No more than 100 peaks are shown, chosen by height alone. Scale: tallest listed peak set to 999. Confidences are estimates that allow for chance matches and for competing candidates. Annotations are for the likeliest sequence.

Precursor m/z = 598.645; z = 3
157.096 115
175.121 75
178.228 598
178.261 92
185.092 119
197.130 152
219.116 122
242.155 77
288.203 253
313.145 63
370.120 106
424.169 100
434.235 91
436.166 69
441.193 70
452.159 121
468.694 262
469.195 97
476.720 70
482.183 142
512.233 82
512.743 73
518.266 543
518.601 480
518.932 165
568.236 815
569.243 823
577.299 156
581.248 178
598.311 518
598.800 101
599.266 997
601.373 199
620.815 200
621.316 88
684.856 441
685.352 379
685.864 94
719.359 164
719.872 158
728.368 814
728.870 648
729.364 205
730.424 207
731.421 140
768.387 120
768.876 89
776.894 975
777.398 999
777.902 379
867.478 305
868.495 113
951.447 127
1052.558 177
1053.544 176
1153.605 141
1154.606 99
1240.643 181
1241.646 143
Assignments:
- y1, 175.121
- y2, 288.203
- y5, 601.373
- y6, 730.424
- y7, 867.478
- y7^2+, 434.235
- y9, 1052.558
- y10, 1153.605
- y10^2+, 577.299
- y11, 1240.643
- y11^2+, 620.815
- y13^2+, 684.856
- y14^2+, 728.368
- y15^2+, 776.894
- b3, 242.155
- y9-NH3^2+, 518.266
- y14-H2O^2+, 719.359
- y15-NH3^2+, 768.387
- int(PS), 185.092
- int(VP), 197.130
- y11^2+ M+1, 621.316
- y13^2+ M+1, 685.352
- y14^2+ M+1, 728.870
- y6 M+1, 731.421
- y15^2+ M+1, 777.398
- y15^2+ M+2, 777.902
- y10 M+1, 1154.606
- y11 M+1, 1241.646
Interpretation: AAVPSGASTGQHEALELR (high)
PTMs: none
Elemental formula: C75H124N24O27
Share of listed intensity explained: 53%
Backbone bonds with an ion: 11 of 17
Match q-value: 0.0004
Neutral mass: 1792.913 Da

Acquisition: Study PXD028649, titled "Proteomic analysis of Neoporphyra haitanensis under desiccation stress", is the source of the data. In terms of species, the sample is from Pyropia haitanensis. Recorded for this sample: material: thalli; treatment: hydrated (control). Cleaved with trypsin. Mass spectrometer Orbitrap Fusion Lumos, fragmentation HCD.